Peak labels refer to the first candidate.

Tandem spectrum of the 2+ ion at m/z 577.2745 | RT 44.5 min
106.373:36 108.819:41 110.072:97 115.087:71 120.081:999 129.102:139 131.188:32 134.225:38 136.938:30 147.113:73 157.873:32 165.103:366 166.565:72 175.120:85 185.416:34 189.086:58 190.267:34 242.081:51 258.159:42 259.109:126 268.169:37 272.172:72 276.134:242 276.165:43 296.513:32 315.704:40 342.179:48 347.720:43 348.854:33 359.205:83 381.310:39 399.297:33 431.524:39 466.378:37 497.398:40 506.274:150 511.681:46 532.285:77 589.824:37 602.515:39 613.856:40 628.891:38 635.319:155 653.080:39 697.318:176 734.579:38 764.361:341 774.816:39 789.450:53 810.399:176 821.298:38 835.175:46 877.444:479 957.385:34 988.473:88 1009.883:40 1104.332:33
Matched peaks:
y1: 175.120
y2: 272.172
y3: 359.205
y4: 506.274
y5: 635.319
y6: 764.361
y7: 877.444
b2: 276.134
y3-NH3: 342.179
y8-NH3: 988.473
b2-NH3: 259.109
immonium F: 120.081
Potential peptides:
#1 FQLEEFSPR selected as M+1 (very likely)
Modifications: none | Theoretical neutral mass: 1151.5611 Da | Share of listed intensity explained: 52% | Organism: Homo sapiens | Measured neutral mass: 1152.534 Da (M+1 peak)

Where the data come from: Organism: Homo sapiens. Digestion of the proteins employed trypsin. How were the ions fragmented? By HCD.